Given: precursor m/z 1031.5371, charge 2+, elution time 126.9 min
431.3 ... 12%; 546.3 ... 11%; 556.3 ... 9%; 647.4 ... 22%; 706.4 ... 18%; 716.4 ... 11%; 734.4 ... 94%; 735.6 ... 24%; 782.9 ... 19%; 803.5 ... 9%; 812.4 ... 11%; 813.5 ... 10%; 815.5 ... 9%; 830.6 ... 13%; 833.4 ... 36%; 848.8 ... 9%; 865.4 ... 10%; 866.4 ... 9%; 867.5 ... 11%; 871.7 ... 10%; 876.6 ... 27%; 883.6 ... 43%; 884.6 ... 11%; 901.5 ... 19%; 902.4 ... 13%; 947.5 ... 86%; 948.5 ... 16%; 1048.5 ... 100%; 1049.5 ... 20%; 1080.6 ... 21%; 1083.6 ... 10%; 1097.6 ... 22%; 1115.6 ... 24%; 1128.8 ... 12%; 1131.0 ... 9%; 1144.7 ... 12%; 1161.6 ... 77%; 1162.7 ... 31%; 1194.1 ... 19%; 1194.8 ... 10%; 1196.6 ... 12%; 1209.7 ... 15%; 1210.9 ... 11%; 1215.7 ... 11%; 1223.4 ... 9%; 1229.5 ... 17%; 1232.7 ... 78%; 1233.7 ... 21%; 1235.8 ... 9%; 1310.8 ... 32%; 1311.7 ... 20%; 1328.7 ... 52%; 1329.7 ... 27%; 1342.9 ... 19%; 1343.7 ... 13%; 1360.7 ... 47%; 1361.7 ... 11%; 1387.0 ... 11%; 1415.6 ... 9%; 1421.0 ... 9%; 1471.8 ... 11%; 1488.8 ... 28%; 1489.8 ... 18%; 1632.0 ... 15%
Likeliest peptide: EMSLLQQALTNVSTDGQVK - 0.90
Chemical formula: C86H148N24O32S
Monoisotopic mass: 2061.0412 Da
Precursor mass error: +8.9 ppm
Cleavages seen: 11 of 18
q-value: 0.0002
Source protein: Pilus assembly protein PilM (B9G79_10940, A0A1Z3N9A0)
Protein positions: 507-525
Protein's organism: Bdellovibrio bacteriovorus
Peak assignments: 431.3 y4; 546.3 y5; 647.4 y6; 734.4 y7; 833.4 y8; 947.5 y9; 1048.5 y10; 1161.6 y11; 1232.7 y12; 1360.7 y13; 1488.8 y14; 830.6 b7; 1115.6 b10; 1229.5 b11; 1328.7 b12; 1415.6 b13; 1632.0 b15; 815.5 y8-H2O; 1343.7 y13-NH3; 1471.8 y14-NH3; 556.3 b5-H2O; 812.4 b7-H2O; 883.6 b8-H2O; 1097.6 b10-H2O; 1310.8 b12-H2O; 901.5 b8 or y17²⁺; 884.6 b8-H2O M+1; 948.5 y9 M+1; 1049.5 y10 M+1; 1162.7 y11 M+1; 1233.7 y12 M+1; 1329.7 b12 M+1; 1361.7 y13 M+1; 1489.8 y14 M+1

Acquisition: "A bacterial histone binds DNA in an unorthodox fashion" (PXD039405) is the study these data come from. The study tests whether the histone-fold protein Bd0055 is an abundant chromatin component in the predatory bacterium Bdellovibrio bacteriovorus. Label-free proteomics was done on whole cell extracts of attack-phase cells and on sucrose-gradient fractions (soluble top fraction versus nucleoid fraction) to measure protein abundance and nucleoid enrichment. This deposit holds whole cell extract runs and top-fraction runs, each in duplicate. Sample details: organism: Bdellovibrio bacteriovorus; material: cells; extract: sucrose gradient top fraction (soluble cytosolic proteins); method: LTQ Orbitrap Velos, CID, 120 min stepped gradient. Protease for the digest: trypsin. Fragmentation type: CID. Fragment m/z values are accurate only to about 0.5.